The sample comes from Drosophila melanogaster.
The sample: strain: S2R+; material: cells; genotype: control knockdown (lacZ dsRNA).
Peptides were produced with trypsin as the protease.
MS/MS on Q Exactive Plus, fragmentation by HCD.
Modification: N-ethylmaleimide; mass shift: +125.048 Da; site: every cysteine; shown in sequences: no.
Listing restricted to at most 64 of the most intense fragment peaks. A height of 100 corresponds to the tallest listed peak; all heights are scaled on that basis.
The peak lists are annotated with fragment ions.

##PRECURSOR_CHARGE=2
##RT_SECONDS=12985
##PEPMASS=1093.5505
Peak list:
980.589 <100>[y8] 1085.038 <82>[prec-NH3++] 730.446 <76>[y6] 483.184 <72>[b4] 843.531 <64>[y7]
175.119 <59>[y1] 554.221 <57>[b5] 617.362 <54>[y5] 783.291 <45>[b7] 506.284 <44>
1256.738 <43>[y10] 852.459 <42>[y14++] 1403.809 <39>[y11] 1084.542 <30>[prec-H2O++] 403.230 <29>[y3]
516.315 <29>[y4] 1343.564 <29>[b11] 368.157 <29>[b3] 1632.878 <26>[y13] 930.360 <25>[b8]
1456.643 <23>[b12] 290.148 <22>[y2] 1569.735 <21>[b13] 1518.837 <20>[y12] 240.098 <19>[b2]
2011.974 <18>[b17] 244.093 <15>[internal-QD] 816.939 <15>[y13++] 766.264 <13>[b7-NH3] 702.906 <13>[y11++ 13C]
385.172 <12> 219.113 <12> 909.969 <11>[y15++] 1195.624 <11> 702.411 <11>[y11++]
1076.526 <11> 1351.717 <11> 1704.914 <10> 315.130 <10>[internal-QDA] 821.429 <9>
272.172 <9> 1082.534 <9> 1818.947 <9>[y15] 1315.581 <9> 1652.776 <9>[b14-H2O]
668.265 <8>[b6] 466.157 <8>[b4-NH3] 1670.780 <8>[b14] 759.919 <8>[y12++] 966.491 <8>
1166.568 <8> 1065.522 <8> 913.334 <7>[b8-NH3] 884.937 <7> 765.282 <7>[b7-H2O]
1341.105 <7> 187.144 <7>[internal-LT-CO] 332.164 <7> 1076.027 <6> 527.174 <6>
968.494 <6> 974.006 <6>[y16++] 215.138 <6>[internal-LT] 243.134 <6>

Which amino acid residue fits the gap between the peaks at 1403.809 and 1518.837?
The spacing comes out at 115.028. That corresponds to aspartate (D), residue mass 115.027.

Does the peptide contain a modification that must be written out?
Yes. The peptide carries the following: cyclisation to pyroglutamate on the N-terminus.

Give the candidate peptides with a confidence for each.
[-17.0265]-QQQDANDFYLHLLTLLDR
P(correct): 0.99
Other contenders: nothing close

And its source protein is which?
Ubiquitin carboxyl-terminal hydrolase (Usp5, Q9VZU7), residues 432 to 449.